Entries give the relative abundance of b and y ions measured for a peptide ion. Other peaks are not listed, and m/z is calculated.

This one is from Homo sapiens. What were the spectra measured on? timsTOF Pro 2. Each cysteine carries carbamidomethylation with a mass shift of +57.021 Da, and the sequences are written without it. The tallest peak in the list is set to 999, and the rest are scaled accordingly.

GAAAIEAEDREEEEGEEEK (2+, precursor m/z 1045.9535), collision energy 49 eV
384.22 : 999 (b5)
1263.53 : 671 (y10)
405.20 : 573 (y3)
1107.43 : 566 (y9)
713.35 : 559 (b8)
1557.67 : 524 (b15)
513.27 : 517 (b6)
1371.60 : 314 (b13)
978.39 : 77 (y8)

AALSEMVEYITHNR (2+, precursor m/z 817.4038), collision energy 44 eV
256.17 : 999 (b3)
640.35 : 778 (y5)
803.42 : 733 (y6)
932.46 : 627 (y7)
343.20 : 622 (b4)
603.28 : 587 (b6)
1291.61 : 532 (y10)
426.22 : 462 (y3)
527.27 : 442 (y4)
702.35 : 397 (b7)
1031.53 : 397 (y8)
472.24 : 381 (b5)
994.46 : 341 (b9)
1162.57 : 336 (y9)
289.16 : 206 (y2)
1378.64 : 156 (y11)
831.39 : 110 (b8)

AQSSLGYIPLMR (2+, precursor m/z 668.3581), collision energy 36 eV
629.38 : 999 (y5)
792.44 : 811 (y6)
1049.58 : 791 (y9)
1136.61 : 732 (y10)
516.30 : 554 (y4)
849.47 : 336 (y7)

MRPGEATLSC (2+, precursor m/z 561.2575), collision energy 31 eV
642.30 : 999 (b6)
743.35 : 936 (b7)
571.27 : 646 (b5)
856.43 : 461 (b8)
834.37 : 402 (y8)
943.47 : 389 (b9)
266.08 : 348 (y2)
288.15 : 321 (b2)

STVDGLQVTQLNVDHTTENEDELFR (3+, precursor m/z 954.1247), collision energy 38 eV
701.35 : 999 (b7)
1144.54 : 977 (y19^2)
573.29 : 868 (b6)
403.18 : 710 (b4)
901.46 : 699 (b9)
859.88 : 672 (y14^2)
1287.11 : 666 (y22^2)
1030.98 : 639 (y17^2)
1229.60 : 595 (y21^2)
1080.51 : 584 (y18^2)
1201.09 : 535 (y20^2)
980.46 : 491 (y16^2)
435.27 : 470 (y3)
800.41 : 448 (b8)
1091.52 : 393 (b20^2)
1152.52 : 322 (y9)
679.34 : 306 (y5)
1256.65 : 300 (b12)
1029.52 : 235 (b10)
1142.61 : 169 (b11)

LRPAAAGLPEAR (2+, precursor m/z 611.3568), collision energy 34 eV
952.52 : 999 (y10)
976.56 : 857 (b10)
713.39 : 745 (y7)
472.25 : 669 (y4)
750.46 : 629 (b8)
270.19 : 624 (b2)
509.32 : 603 (b5)
642.36 : 603 (y6)
784.43 : 593 (y8)
847.51 : 446 (b9)
585.34 : 365 (y5)
855.47 : 294 (y9)
438.28 : 279 (b4)
637.38 : 249 (b7)
580.36 : 193 (b6)
1047.59 : 183 (b11)

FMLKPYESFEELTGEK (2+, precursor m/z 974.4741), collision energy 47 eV
434.22 : 999 (y4)
279.12 : 902 (b2)
676.35 : 824 (y6)
392.20 : 785 (b3)
1168.54 : 759 (y10)
1143.55 : 564 (b9)
996.49 : 551 (b8)
909.45 : 539 (b7)
547.31 : 506 (y5)
617.35 : 506 (b5)
520.30 : 448 (b4)
1331.60 : 376 (y11)
1039.49 : 331 (y9)
1401.64 : 285 (b11)
1428.65 : 260 (y12)
1272.60 : 71 (b10)
805.39 : 65 (y7)

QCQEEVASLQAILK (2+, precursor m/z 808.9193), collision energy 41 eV
843.53 : 999 (y8)
444.32 : 673 (y4)
260.20 : 615 (y2)
289.10 : 610 (b2)
772.49 : 589 (y7)
932.38 : 541 (b8)
373.28 : 531 (y3)
942.60 : 520 (y9)
546.20 : 426 (b4)
572.38 : 389 (y5)
675.24 : 337 (b5)
1328.74 : 310 (y12)
1071.64 : 305 (y10)
685.46 : 289 (y6)
1200.68 : 273 (y11)
845.35 : 174 (b7)

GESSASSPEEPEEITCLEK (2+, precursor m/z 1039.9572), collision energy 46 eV
549.27 : 999 (y4)
432.17 : 929 (b5)
1473.68 : 782 (y12)
606.24 : 623 (b7)
650.32 : 528 (y5)
519.20 : 331 (b6)
892.44 : 242 (y7)

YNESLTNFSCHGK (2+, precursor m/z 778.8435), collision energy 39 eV
501.22 : 999 (y4)
950.41 : 811 (y8)
708.32 : 641 (b6)
1279.57 : 559 (y11)
494.19 : 555 (b4)
278.11 : 513 (b2)
588.26 : 486 (y5)
969.43 : 454 (b8)
407.16 : 412 (b3)
735.32 : 399 (y6)
1063.50 : 348 (y9)
607.27 : 298 (b5)
849.37 : 280 (y7)
1150.53 : 206 (y10)
1393.62 : 50 (y12)